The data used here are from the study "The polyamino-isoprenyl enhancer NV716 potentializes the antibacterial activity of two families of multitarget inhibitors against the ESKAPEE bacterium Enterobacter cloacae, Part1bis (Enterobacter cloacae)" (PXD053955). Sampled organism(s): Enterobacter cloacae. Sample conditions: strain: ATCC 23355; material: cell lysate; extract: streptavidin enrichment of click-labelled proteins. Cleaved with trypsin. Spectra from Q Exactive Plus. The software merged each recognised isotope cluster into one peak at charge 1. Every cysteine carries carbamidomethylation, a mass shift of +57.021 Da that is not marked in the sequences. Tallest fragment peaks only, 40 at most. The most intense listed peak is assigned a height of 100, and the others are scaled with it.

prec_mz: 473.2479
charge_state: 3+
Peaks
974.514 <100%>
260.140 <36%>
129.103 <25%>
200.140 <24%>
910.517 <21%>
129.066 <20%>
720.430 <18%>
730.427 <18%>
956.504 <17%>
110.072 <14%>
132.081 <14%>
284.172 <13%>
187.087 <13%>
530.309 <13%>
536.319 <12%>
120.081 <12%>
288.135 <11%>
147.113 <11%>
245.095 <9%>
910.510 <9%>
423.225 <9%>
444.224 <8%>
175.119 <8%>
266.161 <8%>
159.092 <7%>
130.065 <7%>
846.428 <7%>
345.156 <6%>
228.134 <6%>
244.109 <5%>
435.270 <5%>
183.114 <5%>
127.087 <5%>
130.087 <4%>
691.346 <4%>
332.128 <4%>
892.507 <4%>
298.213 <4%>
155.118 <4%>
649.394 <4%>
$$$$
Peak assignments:
147.11  y1 +K
284.17  y2 +H
530.31  y4 +FV
730.43  y6 +SL
974.51  y8 +PM(ox)
288.14  b2 +TW
345.16  b3 +G
444.22  b4 +V
129.10  y1-H2O
130.09  y1-NH3
266.16  y2-H2O
910.52  y8-CH4SO
956.50  y8-H2O
260.14  a2
244.11  internal-WG
245.10  internal-PM(ox)
332.13  internal-PM(ox)S
691.35  internal-PM(ox)SLFV
110.07  immonium H
120.08  immonium F
159.09  immonium W
ID: TWGVPM(ox)SLFVHK
Estimated probability: 99%
Elemental formula: C67H100N16O16S; Theoretical neutral mass: 1416.7224 Da; Bond coverage: 7 of 11; Protein: Isoleucine--tRNA ligase (ileS, A0A7H8U9I7); Measured neutral mass: 1416.722 Da